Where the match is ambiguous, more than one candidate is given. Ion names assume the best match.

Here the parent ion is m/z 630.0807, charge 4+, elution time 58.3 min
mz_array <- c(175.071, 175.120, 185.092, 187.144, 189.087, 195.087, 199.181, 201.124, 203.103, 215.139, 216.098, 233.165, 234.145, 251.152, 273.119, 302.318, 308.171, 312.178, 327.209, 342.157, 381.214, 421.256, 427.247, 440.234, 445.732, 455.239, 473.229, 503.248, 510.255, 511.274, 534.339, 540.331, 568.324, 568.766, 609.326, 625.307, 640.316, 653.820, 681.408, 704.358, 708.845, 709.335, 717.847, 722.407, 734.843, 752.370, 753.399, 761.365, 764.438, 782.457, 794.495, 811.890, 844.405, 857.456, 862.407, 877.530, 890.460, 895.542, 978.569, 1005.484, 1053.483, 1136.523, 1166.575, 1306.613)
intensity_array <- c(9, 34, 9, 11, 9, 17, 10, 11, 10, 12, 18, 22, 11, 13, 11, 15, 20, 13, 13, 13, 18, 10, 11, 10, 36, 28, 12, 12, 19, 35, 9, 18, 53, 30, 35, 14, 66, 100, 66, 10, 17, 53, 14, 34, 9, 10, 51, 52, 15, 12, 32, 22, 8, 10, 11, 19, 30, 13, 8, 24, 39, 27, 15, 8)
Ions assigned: {"y1": 175.120, "y2": 312.178, "y3": 440.234, "y4": 511.274, "y5": 640.316, "y6": 753.399, "y7": 890.460, "y7++": 445.732, "y8": 1005.484, "y8++": 503.248, "y9": 1136.523, "y9++": 568.766, "y10++": 625.307, "y11++": 653.820, "y12++": 717.847, "y13++": 761.365, "y14++": 811.890, "y15++": 862.407, "b4": 455.239, "b5": 568.324, "b6": 681.408, "b7": 794.495, "b8": 895.542, "y12-H2O++": 708.845, "y12-NH3++": 709.335, "b8-H2O": 877.530, "b9-H2O": 978.569, "a2": 233.165, "a4": 427.247, "a5": 540.331, "internal-TT-H2O": 185.092, "internal-LT-CO": 187.144, "internal-TS": 189.087, "internal-GH": 195.087, "internal-TT": 203.103, "internal-LT": 215.139, "internal-SQ": 216.098, "internal-HI": 251.152, "internal-SQG": 273.119, "internal-GHI": 308.171, "internal-FGH": 342.157, "internal-GHII": 421.256}
Interpretation: LFGHIILTTSQGIMDHIEAQHR
Assignment confidence: very high
Competing matches: none
Calculated mass: 2516.2958 Da
Cleavages seen: 18 of 21
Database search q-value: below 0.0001
Protein's organism: Giardia duodenalis
Observed mass: 2516.294 Da
Order not fixed by the main ion series: L1-H4

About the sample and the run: The sample was prepared from Giardia duodenalis assemblage B. Recorded for this sample: strain: WBC6; material: trophozoites; genotype: wild type (untransfected); medium: modified TYI-S-33. Cleaved with trypsin. Run on Q Exactive HF, fragmented with HCD.